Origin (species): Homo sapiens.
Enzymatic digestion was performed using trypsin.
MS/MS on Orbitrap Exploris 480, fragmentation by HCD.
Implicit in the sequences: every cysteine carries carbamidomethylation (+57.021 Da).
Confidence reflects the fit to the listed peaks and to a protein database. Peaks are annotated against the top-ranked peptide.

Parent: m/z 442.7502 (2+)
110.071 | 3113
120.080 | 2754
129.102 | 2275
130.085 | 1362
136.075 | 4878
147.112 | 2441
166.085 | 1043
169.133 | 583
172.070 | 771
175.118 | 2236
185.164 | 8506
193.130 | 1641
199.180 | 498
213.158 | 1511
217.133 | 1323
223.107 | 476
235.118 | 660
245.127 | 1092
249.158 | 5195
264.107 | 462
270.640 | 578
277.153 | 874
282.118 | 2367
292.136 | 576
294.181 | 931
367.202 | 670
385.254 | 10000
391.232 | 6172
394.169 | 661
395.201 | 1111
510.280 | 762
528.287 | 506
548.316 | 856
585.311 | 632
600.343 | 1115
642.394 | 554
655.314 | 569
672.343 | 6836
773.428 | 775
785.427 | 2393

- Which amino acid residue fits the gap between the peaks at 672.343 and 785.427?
  The step is 113.084; leucine or isoleucine (L/I) has residue mass 113.084 and matches it.

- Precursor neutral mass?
  883.486 Da; that is (m/z − 1.00728) times 2.

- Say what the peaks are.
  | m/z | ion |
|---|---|
| 147.112 | y1 |
| 294.181 | y2 |
| 391.232 | y3 |
| 528.287 | y4 |
| 585.311 | y5 |
| 672.343 | y6 |
| 785.427 | y7 |
| 213.158 | b2 |
| 129.102 | y1-H2O |
| 130.085 | y1-NH3 |
| 277.153 | y2-NH3 |
| 510.280 | y4-H2O |
| 655.314 | y6-NH3 |
| 185.164 | a2 |
| 217.133 | PF-CO internal |
| 235.118 | HP internal |
| 245.127 | PF internal |
| 264.107 | SGH-H2O internal |
| 282.118 | SGH internal |
| 395.201 | LSGH internal |
| 110.071 | Imm-H |
| 120.080 | Imm-F |

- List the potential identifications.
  {"VLSGHPFK": "very high"}